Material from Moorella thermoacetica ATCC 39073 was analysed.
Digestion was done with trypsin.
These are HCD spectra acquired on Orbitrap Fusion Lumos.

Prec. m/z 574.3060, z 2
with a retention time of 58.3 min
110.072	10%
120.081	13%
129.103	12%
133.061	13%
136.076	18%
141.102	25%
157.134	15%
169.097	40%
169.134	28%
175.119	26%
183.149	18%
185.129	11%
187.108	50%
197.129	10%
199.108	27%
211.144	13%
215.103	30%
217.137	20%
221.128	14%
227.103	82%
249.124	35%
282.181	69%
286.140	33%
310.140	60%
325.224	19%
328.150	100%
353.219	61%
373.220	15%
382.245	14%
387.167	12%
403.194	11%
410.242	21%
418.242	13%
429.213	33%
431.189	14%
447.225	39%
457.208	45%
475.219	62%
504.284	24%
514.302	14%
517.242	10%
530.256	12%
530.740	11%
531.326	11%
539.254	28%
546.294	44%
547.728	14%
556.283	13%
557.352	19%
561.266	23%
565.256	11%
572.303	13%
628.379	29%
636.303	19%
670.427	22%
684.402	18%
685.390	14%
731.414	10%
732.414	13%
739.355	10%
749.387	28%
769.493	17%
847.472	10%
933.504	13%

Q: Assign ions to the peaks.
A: [(636.303, "y6"), (749.387, "y7"), (933.504, "y9"), (215.103, "b2"), (286.140, "b3"), (129.103, "y1-H2O"), (572.303, "y6-CH4SO"), (310.140, "y6-NH3²⁺"), (685.390, "y7-CH4SO"), (187.108, "a2")]

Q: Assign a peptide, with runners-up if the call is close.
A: DVAIIAM[Oxidation]VDGK
Estimated probability: 0.99

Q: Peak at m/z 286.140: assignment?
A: m/z 286.140 represents b3, namely the first 3 residues (DVA), charge 1+.

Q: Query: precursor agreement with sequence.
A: Against the calculated m/z of 574.3050, the error is +1.7 ppm.

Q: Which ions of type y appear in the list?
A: y6, y7 and y9.